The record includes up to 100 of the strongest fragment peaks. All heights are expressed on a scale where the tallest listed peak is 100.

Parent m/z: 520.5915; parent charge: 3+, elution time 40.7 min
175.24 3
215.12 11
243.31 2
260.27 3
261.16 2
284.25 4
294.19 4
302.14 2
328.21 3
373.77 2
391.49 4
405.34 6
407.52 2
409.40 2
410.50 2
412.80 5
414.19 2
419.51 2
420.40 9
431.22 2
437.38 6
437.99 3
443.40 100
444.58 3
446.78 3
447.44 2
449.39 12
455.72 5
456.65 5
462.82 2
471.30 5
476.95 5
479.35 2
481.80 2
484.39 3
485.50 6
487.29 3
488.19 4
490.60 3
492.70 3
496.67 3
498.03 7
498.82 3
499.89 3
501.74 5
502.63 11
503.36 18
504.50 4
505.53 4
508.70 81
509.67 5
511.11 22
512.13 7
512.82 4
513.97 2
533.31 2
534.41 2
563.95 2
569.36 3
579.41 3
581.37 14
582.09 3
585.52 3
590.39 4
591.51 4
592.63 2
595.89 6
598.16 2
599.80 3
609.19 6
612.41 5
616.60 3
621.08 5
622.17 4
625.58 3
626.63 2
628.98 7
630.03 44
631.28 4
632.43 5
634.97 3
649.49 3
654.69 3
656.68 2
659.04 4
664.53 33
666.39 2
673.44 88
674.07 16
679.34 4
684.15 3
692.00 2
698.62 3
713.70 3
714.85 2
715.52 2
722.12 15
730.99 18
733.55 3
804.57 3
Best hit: VDSPGYHATLNMVR, 0.99
Modified residues: none
Monoisotopic mass: 1558.7562 Da
Intensity explained: 32%
Bonds covered: 5 of 13
Neutral mass: 1558.753 Da
Stretches of unproven order: G5-T9, L10-R14
Fragment ions: 673.44 y12 2+, 630.03 y11 2+, 664.53 y12-H2O 2+, 730.99 y13 2+, 722.12 y13-H2O 2+, 581.37 y10 2+, 449.39 y12 3+, 215.12 b2, 420.40 y11 3+, 632.43 y5, 302.14 b3

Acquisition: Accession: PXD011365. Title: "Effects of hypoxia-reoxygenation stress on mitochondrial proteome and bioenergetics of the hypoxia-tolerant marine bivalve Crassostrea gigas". The sample derives from Magallana gigas. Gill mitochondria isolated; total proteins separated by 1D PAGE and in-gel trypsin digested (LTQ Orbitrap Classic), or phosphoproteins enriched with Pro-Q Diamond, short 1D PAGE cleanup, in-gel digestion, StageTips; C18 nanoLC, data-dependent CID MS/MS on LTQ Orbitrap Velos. Experimental condition: material: gill mitochondria. The digestion used trypsin. Note that fragmentation was by CID. Low-resolution MS/MS; allow 0.5 m/z on fragment masses.